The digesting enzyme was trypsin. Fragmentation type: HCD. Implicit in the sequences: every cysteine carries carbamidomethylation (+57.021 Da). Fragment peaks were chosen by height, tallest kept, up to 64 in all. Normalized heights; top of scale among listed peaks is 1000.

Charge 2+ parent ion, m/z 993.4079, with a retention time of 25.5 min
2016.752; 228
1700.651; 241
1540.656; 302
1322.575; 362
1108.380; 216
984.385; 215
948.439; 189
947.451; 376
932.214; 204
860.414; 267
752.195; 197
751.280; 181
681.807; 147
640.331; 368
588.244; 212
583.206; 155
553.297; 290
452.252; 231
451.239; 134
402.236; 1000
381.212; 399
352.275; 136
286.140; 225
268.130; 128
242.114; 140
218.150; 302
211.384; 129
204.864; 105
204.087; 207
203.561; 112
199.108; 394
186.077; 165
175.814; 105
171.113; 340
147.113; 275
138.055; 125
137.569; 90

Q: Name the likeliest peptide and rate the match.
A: {"TPSCSMSCQSGYSTAYAK": 0.99}

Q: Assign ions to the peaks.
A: 147.113 [y1] | 218.150 [y2] | 381.212 [y3] | 452.252 [y4] | 553.297 [y5] | 640.331 [y6] | 860.414 [y8] | 947.451 [y9] | 1322.575 [y12] | 1540.656 [y14] | 1700.651 [y15] | 199.108 [b2] | 286.140 [b3] | 751.280 [b7] | 268.130 [b3-H2O] | 1108.380 [b10-H2O] | 171.113 [a2] | 984.385 [prec-H2O 2+]